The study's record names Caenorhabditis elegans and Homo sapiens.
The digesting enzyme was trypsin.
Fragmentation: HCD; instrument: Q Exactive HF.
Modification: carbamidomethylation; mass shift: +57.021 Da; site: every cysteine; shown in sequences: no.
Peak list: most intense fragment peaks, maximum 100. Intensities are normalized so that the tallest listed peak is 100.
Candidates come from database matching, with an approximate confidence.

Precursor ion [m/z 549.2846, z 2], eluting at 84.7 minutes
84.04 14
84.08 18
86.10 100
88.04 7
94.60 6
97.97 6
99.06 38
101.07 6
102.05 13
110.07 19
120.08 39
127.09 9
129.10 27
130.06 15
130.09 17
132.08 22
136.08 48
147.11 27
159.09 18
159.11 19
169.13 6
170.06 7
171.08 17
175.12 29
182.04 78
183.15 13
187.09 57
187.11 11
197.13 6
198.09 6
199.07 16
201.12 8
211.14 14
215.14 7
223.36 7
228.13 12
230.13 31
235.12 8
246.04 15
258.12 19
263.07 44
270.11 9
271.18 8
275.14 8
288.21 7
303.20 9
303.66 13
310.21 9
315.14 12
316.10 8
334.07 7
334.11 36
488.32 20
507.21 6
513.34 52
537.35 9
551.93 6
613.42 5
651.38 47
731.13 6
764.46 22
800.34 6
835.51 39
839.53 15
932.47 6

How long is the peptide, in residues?
9 residues in total.

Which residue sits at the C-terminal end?
R, arginine.

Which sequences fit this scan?
DM[Oxidation]ALYSLLR
Confidence: very high

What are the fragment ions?
86.10 -> L/I immonium; 88.04 -> a(1); 136.08 -> Y immonium; 175.12 -> y(1); 199.07 -> b(2)-CH4SO; 263.07 -> b(2); 270.11 -> b(3)-CH4SO; 271.18 -> y(2)-NH3; 288.21 -> y(2); 316.10 -> b(3)-H2O; 334.11 -> b(3); 488.32 -> y(4); 651.38 -> y(5); 764.46 -> y(6); 835.51 -> y(7)

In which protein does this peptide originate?
GPI-N-acetylgalactosamine transferase PGAP4 (PGAP4, Q9BRR3, Homo sapiens), residues 363 to 371.

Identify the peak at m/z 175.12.
m/z 175.12 = y(1); the last residue (R), charge 1+.

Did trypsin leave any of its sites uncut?
The peptide contains none.